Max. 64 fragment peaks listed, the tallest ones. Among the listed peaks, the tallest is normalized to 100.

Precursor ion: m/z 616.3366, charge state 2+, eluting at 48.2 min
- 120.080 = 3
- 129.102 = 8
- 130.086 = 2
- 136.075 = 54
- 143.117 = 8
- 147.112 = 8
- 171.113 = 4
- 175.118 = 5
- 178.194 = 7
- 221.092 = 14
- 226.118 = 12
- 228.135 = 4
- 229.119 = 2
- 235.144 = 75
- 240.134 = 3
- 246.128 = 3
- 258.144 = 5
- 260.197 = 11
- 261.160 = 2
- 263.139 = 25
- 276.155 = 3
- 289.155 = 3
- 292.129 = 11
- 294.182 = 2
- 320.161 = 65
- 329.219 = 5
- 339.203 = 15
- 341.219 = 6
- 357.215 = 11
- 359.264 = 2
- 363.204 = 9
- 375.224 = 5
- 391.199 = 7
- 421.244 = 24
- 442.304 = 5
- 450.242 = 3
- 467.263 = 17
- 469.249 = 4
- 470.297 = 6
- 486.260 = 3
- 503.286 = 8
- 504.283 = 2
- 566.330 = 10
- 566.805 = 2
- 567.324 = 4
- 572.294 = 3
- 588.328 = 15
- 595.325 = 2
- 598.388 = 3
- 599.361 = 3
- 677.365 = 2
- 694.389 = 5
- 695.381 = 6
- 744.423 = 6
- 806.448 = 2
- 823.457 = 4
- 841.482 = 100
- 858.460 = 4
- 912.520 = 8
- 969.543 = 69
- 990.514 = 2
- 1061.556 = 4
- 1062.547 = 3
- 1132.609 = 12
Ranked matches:
  VYGAPQLQVEK, confident
Monoisotopic mass: 1230.6608 Da; Share of listed intensity explained: 81%; Backbone bonds with an ion: 9 of 10; Protein match: Alpha-1,3-mannosyl-glycoprotein 2-beta-N-acetylglucosaminyltransferase (MGAT1, P26572); Taxon: Homo sapiens
Fragment annotation:
147.112 y1 +K
276.155 y2 +E
375.224 y3 +V
503.286 y4 +Q
744.423 y6 +QL
841.482 y7 +P
421.244 y7^2
912.520 y8 +A
969.543 y9 +G
1132.609 y10 +Y
566.805 y10^2
263.139 b2 +VY
320.161 b3 +G
391.199 b4 +A
129.102 y1-H2O
130.086 y1-NH3
258.144 y2-H2O
357.215 y3-H2O
486.260 y4-NH3
823.457 y7-H2O
235.144 a2
363.204 a4
221.092 internal YG
226.118 internal PQ
228.135 internal QV
229.119 internal VE
292.129 internal YGA
339.203 internal PQL
341.219 internal LQV
467.263 internal PQLQ
566.330 internal PQLQV
136.075 immonium Y

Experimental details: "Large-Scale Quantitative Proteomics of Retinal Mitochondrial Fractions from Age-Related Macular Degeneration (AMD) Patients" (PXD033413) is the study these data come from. Species of origin: Homo sapiens. Experimental condition: material: retinal pigment epithelium, organelle-enriched fraction; clinical group: no AMD (Minnesota Grading System stage 1). Cleavage enzyme: trypsin. Analysis was carried out on Orbitrap Fusion Lumos.